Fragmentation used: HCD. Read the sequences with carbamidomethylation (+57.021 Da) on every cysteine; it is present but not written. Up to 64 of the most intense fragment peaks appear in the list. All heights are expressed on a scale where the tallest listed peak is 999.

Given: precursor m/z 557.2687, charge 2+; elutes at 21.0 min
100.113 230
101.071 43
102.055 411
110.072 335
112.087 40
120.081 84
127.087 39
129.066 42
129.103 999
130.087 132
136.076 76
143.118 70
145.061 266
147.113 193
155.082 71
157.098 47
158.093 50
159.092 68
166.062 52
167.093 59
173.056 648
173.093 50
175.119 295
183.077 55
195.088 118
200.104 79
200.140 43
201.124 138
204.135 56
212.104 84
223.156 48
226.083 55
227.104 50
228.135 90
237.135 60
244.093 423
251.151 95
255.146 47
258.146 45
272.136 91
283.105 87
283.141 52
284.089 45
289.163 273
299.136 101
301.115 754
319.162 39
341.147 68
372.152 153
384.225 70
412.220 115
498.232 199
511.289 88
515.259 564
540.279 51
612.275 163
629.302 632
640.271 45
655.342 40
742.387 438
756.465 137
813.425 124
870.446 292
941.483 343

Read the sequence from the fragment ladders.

The precursor, m/z 557.2687 with charge state 2+, has neutral mass 1112.523 Da.

y ions: C-terminus first, starting mass water plus a proton (19.018):
y1 175.119: +156.101 = R
y2 289.163: +114.044 = N
y4 515.259: +226.096 = maybe E + P; order not shown
y5 629.302: +114.043 = N
y6 742.387: +113.085 = L/I
y7 813.425: +71.038 = A
y8 870.446: +57.021 = G
y9 941.483: +71.037 = A
Taking the last y ion from MH+ leaves 172.05 = maybe D + G; order not shown

The b ions, taken from the N-terminus, build up from a proton (1.007):
b? 173.056: +172.049 = maybe D + G; order not shown
b? 244.093: +71.037 = A
b? 301.115: +57.022 = G
b? 372.152: +71.037 = A

Together the steps give [172.049 Da]AGALN[226.096 Da]NR, with each open stretch written as its mass. I and L are not distinguished.

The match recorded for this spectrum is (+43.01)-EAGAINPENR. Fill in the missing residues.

172.049 = (+43.01)-E (calculated 172.048)
226.096 = PE (calculated 226.095)
The peptide's calculated mass is 1112.521 Da.

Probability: 99%
Peak annotations: 301.115 b3; 173.056 b1; 629.302 y5; 515.259 y4; 742.387 y6; 244.093 b2; 102.055 imm(E); 941.483 y9; 175.119 y1; 870.446 y8; 289.163 y2; 145.061 a1; 498.232 y4-NH3; 612.275 y5-NH3; 372.152 b4; 813.425 y7; 272.136 y2-NH3; 228.135 internal IN; 283.105 b3-H2O; 212.104 internal NP; 200.104 internal AGA; 341.147 internal NPE; 226.083 b2-H2O; 158.093 y1-NH3; 227.104 internal PE; 101.071 internal AG-CO; 200.140 internal IN-CO; 129.066 internal AG; 112.087 imm(R-NH3)